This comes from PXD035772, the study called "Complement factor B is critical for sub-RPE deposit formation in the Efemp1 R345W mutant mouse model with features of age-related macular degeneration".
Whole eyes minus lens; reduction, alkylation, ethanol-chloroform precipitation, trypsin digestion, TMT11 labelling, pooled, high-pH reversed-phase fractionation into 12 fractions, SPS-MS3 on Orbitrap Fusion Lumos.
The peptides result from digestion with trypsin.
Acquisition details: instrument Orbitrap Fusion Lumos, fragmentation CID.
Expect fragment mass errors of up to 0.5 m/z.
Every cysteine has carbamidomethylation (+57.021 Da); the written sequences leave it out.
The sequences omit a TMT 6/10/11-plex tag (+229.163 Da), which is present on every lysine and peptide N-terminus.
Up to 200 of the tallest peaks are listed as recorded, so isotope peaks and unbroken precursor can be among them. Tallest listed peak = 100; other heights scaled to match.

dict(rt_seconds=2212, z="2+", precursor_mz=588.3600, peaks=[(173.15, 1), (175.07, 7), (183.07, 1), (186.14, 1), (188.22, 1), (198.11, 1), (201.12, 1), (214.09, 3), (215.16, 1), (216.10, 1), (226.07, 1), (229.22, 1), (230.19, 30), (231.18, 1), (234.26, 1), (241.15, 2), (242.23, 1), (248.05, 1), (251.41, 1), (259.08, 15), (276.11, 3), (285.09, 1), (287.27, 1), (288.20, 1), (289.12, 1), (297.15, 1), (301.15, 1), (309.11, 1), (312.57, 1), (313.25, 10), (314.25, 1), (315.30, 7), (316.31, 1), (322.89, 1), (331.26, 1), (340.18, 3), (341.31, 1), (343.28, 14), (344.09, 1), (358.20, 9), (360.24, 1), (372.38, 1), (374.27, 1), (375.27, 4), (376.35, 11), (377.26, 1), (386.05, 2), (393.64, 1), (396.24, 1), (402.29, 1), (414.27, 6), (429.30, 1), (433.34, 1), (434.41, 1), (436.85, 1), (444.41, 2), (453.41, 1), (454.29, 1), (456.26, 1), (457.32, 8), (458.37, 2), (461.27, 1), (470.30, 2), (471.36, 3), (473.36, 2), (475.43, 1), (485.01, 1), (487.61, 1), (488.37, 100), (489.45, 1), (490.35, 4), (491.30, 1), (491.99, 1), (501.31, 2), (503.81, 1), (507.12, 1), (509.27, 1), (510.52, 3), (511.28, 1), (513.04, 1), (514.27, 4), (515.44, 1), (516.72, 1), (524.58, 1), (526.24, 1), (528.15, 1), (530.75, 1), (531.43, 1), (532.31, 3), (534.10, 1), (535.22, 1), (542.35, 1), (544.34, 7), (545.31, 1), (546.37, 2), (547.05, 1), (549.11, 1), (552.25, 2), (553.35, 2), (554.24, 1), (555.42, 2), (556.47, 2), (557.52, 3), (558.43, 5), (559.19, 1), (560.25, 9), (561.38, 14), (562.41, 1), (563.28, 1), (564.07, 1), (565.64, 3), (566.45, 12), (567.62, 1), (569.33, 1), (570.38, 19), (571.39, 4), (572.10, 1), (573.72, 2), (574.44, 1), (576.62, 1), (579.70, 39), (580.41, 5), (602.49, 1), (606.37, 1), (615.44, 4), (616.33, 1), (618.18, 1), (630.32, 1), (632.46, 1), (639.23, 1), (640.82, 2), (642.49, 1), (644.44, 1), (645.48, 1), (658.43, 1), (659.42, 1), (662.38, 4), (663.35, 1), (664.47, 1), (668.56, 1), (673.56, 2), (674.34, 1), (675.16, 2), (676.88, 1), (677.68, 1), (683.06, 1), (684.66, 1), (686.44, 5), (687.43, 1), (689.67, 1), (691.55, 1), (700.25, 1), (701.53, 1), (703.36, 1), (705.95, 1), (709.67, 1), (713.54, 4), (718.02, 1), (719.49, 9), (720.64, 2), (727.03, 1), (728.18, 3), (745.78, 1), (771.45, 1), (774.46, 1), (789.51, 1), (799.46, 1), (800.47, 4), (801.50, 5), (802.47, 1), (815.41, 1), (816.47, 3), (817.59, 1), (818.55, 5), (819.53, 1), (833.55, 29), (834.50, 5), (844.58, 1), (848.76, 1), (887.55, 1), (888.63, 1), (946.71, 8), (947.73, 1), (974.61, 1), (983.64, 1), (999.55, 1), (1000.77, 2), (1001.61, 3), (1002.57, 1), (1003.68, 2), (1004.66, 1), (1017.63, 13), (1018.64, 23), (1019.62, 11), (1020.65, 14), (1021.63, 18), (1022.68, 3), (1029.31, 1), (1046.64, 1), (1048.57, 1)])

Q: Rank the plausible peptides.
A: INGTANK
Assignment confidence: firm
Other possibilities: none in contention

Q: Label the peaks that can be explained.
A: 315.30 is a_1, 343.28 is b_1, 376.35 is y_1, 377.26 is y_1 iso1, 457.32 is b_2, 458.37 is b_2 iso1, 473.36 is y_2-NH3, 490.35 is y_2, 491.30 is y_2 iso1, 514.27 is b_3, 515.44 is b_3 iso1, 544.34 is y_3-NH3, 545.31 is y_3-NH3 iso1, 561.38 is y_3, 562.41 is y_3 iso1, 579.70 is precursor-H2O²⁺, 615.44 is b_4, 616.33 is b_4 iso1, 662.38 is y_4, 663.35 is y_4 iso1, 686.44 is b_5, 687.43 is b_5 iso1, 719.49 is y_5, 720.64 is y_5 iso1, 800.47 is b_6, 816.47 is y_6-NH3, 817.59 is y_6-NH3 iso1, 833.55 is y_6, 834.50 is y_6 iso1

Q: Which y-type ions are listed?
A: y1, y2, y3, y4, y5 and y6.